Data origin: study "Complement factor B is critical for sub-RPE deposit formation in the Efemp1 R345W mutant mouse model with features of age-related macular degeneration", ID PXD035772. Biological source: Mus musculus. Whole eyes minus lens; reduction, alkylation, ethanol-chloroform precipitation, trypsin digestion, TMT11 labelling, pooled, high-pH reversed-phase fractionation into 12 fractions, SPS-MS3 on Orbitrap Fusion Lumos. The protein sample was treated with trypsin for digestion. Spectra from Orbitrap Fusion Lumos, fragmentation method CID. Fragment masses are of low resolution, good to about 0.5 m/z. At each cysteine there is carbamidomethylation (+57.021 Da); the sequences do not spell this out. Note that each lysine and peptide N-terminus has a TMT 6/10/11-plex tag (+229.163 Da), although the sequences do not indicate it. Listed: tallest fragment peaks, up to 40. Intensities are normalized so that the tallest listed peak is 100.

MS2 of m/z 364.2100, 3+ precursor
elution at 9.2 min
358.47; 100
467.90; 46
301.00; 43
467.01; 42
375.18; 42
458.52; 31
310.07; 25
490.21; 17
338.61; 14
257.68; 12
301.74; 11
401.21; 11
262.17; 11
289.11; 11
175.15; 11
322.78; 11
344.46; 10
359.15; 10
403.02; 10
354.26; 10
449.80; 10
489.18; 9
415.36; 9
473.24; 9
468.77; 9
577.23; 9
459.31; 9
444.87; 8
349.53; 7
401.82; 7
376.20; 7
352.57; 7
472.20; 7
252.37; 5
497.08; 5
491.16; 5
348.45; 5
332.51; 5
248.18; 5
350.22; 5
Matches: {"QRSDLSR": "very strong, 99%"}
PTMs: only the fixed ones
Calculated mass: 1089.6094 Da
Precursor error: -1.1 ppm
Cleavages seen: 5 of 6
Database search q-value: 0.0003
Stretches of unproven order: Q1-R2
Fragment assignments: y1 at 175.15; b2²⁺ at 257.68; y2 at 262.17; y5²⁺ at 289.11; y3 at 375.18; y3 iso1 at 376.20; b5²⁺ at 415.36; b6-H2O²⁺ at 449.80; b6²⁺ at 458.52; y4 at 490.21; y4 iso1 at 491.16; y5 at 577.23